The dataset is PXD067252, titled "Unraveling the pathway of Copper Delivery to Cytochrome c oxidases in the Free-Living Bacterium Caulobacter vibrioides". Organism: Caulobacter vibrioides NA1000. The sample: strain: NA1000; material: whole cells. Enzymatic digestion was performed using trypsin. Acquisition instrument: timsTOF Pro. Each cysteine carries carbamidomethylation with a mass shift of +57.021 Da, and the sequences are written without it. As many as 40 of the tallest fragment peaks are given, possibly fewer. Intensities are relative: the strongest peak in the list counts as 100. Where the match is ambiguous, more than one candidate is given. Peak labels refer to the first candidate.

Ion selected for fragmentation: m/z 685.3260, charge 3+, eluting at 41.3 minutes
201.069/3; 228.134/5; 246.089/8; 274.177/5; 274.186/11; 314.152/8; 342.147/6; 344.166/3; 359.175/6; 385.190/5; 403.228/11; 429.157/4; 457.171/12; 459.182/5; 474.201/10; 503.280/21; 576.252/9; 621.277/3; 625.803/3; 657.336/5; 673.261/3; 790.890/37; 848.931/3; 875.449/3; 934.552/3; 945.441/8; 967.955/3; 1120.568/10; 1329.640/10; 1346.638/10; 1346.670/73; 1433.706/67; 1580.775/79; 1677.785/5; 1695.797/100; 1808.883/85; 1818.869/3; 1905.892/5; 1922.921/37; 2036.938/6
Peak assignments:
274.186	y2 +VR
403.228	y3 +E
503.280	y8++
1120.568	y9 +D
1346.670	y11 +PE
1433.706	y12 +S
1580.775	y13 +F
790.890	y13++
1695.797	y14 +D
1808.883	y15 +L
1922.921	y16 +N
246.089	b2 +MN
359.175	b3 +L
474.201	b4 +D
621.277	b5 +F
657.336	y5-NH3
875.449	y7-NH3
1329.640	y11-NH3
1677.785	y14-H2O
1905.892	y16-NH3
342.147	b3-NH3
457.171	b4-NH3
228.134	internal NL
Assignment: MNLDFSPEDLAFRDEVR
Estimated confidence: very strong, 99%
Runners-up: nothing close
Modifications: none
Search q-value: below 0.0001
Observed mass: 2052.956 Da